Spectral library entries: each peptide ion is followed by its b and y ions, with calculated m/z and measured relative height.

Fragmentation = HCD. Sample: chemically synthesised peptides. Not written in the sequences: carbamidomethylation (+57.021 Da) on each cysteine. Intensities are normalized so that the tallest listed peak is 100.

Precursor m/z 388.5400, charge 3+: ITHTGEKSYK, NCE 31
147.113,93 "y1"
199.108,7 "y3²⁺"
215.139,12 "b2"
310.176,29 "y2"
397.208,41 "y3"
406.711,12 "y7²⁺"
475.241,64 "y8²⁺"
510.267,11 "b5"
525.303,12 "y4"
525.764,97 "y9²⁺"
711.367,42 "y6"
812.415,100 "y7"

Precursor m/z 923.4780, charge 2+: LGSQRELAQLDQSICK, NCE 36
147.113,15 "y1"
171.113,3 "b2"
307.143,100 "y2"
420.228,14 "y3"
428.238,3 "b8²⁺"
492.267,13 "b9²⁺"
507.260,21 "y4"
542.305,5 "b5"
606.323,9 "b11²⁺"
635.318,9 "y5"
671.347,10 "b6"
713.868,3 "b13²⁺"
750.345,10 "y6"
784.431,14 "b7"
838.425,4 "y14²⁺"
855.468,24 "b8"
863.429,4 "y7"
983.527,42 "b9"
991.488,3 "y8"
1062.525,5 "y9"
1096.611,21 "b10"
1211.638,69 "b11"
1339.696,4 "b12"
1426.729,10 "b13"

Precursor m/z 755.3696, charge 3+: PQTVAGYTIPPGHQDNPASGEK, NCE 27
226.119,18 "b2"
327.166,10 "b3"
426.235,7 "b4"
497.272,5 "b5"
554.293,3 "b6"
588.299,3 "y6"
618.784,6 "y12²⁺"
667.310,100 "y13²⁺"
702.342,3 "y7"
717.357,7 "b7"
723.852,7 "y14²⁺"
724.370,3 "b14²⁺"
774.376,3 "y15²⁺"
817.369,2 "y8"
818.404,5 "b8"
838.905,26 "b16²⁺"
855.908,2 "y16²⁺"
884.418,9 "y17²⁺"
919.937,14 "y18²⁺"
931.488,6 "b9"
945.427,2 "y9"
969.471,6 "y19²⁺"
1019.995,14 "y20²⁺"
1139.508,3 "y11"
1236.560,8 "y12"
1333.613,24 "y13"

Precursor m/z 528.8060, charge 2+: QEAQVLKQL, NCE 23
132.102,34 "y1"
258.108,51 "b2"
260.160,68 "y2"
329.146,37 "b3"
364.737,8 "y6²⁺"
388.255,100 "y3"
399.229,7 "b7²⁺"
400.255,9 "y7²⁺"
457.204,18 "b4"
501.340,85 "y4"
556.273,27 "b5"
600.408,60 "y5"
669.357,39 "b6"
728.466,23 "y6"
797.452,50 "b7"
799.504,74 "y7"
925.510,10 "b8"
928.546,13 "y8"

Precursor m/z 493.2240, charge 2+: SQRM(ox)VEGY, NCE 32
182.081,100 "y1"
216.098,10 "b2"
239.103,68 "y2"
260.121,13 "b4²⁺"
309.655,7 "b5²⁺"
368.145,1 "y3"
372.199,14 "b3"
374.176,2 "b6²⁺"
402.687,2 "b7²⁺"
519.234,24 "b4"
618.303,36 "b5"
747.345,60 "b6"
770.350,11 "y6"
804.367,30 "b7"

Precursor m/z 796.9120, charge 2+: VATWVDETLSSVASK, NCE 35
147.113,15 "y1"
171.113,51 "b2"
234.145,24 "y2"
272.160,33 "b3"
305.182,38 "y3"
404.250,15 "y4"
458.240,13 "b4"
491.282,23 "y5"
578.314,41 "y6"
691.398,23 "y7"
792.446,31 "y8"
921.489,24 "y9"
1036.516,100 "y10"
1135.584,75 "y11"
1321.663,17 "y12"
1422.711,6 "y13"

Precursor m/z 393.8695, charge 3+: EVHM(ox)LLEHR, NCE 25
156.593,10 "y2²⁺"
175.119,45 "y1"
229.118,6 "b2"
277.656,9 "y4²⁺"
312.178,61 "y2"
407.716,11 "y6²⁺"
441.220,100 "y3"
476.245,57 "y7²⁺"
503.245,6 "b8²⁺"
513.213,6 "b4"
525.779,6 "y8²⁺"
554.305,26 "y4"
626.297,11 "b5"
667.389,6 "y5"
814.424,5 "y6"

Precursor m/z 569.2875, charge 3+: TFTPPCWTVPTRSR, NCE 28
175.119,2 "y1"
249.123,26 "b2"
308.680,1 "y5²⁺"
350.171,8 "b3"
408.738,1 "y7²⁺"
501.778,2 "y8²⁺"
581.793,4 "y9²⁺"
616.353,2 "y5"
630.319,44 "y10²⁺"
678.846,100 "y11²⁺"
729.370,98 "y12²⁺"
802.904,3 "y13²⁺"
816.469,1 "y7"

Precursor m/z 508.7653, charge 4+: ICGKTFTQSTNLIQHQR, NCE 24
175.119,1 "y1"
220.622,1 "y3²⁺"
274.122,10 "b2"
284.651,2 "y4²⁺"
303.178,3 "y2"
331.143,1 "b3"
341.193,2 "y5²⁺"
354.181,1 "b6²⁺"
397.735,1 "y6²⁺"
404.705,2 "b7²⁺"
408.886,1 "y10³⁺"
440.236,8 "y3"
442.569,1 "y11³⁺"
454.757,2 "y7²⁺"
459.238,1 "b4"
468.734,2 "b8²⁺"
505.281,10 "y8²⁺"
512.250,1 "b9²⁺"
548.797,15 "y9²⁺"
560.286,1 "b5"
562.774,1 "b10²⁺"
567.973,2 "y14³⁺"
568.295,22 "y4"
577.294,1 "b15³⁺"
586.980,51 "y15³⁺"
612.826,7 "y10²⁺"
619.795,10 "b11²⁺"
640.323,100 "y16³⁺"
663.350,7 "y11²⁺"
676.337,9 "b12²⁺"
681.379,6 "y5"
707.354,1 "b6"
736.884,2 "y12²⁺"
787.408,6 "y13²⁺"
794.463,1 "y6"
808.402,1 "b7"
908.506,1 "y7"
936.461,1 "b8"
1096.586,1 "y9"

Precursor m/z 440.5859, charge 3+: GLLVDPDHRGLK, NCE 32
147.113,25 "y1"
159.113,3 "y3²⁺"
171.113,24 "b2"
260.197,3 "y2"
284.197,4 "b3"
305.693,14 "y5²⁺"
363.206,4 "y6²⁺"
411.733,100 "y7²⁺"
469.246,31 "y8²⁺"
502.270,4 "b9²⁺"
518.780,18 "y9²⁺"
575.322,27 "y10²⁺"
610.378,28 "y5"
725.405,10 "y6"
822.458,35 "y7"
937.485,11 "y8"

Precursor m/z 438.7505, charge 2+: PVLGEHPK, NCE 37
147.113,27 "y1"
197.128,91 "b2"
244.166,100 "y2"
310.213,7 "b3"
367.234,3 "b4"
381.224,29 "y3"
496.277,8 "b5"
510.267,2 "y4"
567.289,42 "y5"
633.336,8 "b6"
680.373,85 "y6"
779.441,38 "y7"

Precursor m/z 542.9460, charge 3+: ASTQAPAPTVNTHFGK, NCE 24
147.113,1 "y1"
159.076,6 "b2"
204.134,2 "y2"
244.634,1 "y4²⁺"
260.124,1 "b3"
295.158,1 "y5²⁺"
351.203,3 "y3"
352.180,1 "y6²⁺"
388.183,5 "b4"
401.714,2 "y7²⁺"
452.238,1 "y8²⁺"
459.220,10 "b5"
488.262,2 "y4"
500.764,47 "y9²⁺"
536.283,7 "y10²⁺"
556.273,1 "b6"
584.809,100 "y11²⁺"
589.309,2 "y5"
620.328,64 "y12²⁺"
627.310,2 "b7"
684.357,9 "y13²⁺"
703.352,8 "y6"
734.881,9 "y14²⁺"
740.863,1 "b15²⁺"
778.397,2 "y15²⁺"
802.421,3 "y7"
825.410,1 "b9"
903.468,2 "y8"
1000.521,11 "y9"
1071.558,2 "y10"
1168.611,4 "y11"
1239.648,1 "y12"

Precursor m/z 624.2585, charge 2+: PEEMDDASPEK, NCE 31
147.113,44 "y1"
227.103,94 "b2"
276.155,14 "y2"
356.145,59 "b3"
373.208,77 "y3"
460.240,21 "y4"
531.277,20 "y5"
646.304,33 "y6"
761.331,27 "y7"
892.372,35 "y8"
1021.414,100 "y9"
1150.457,74 "y10"

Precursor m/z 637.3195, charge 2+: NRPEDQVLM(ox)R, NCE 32
175.119,31 "y1"
271.151,53 "b2"
322.154,2 "y2"
370.670,3 "b6²⁺"
420.204,5 "b7²⁺"
435.238,3 "y3"
476.746,3 "b8²⁺"
497.247,13 "b4"
502.247,15 "y8²⁺"
534.307,1 "y4"
550.264,1 "b9²⁺"
612.274,100 "b5"
662.365,33 "y5"
740.332,14 "b6"
777.392,7 "y6"
839.401,24 "b7"
906.435,1 "y7"
952.485,21 "b8"
1003.488,28 "y8"
1099.520,6 "b9"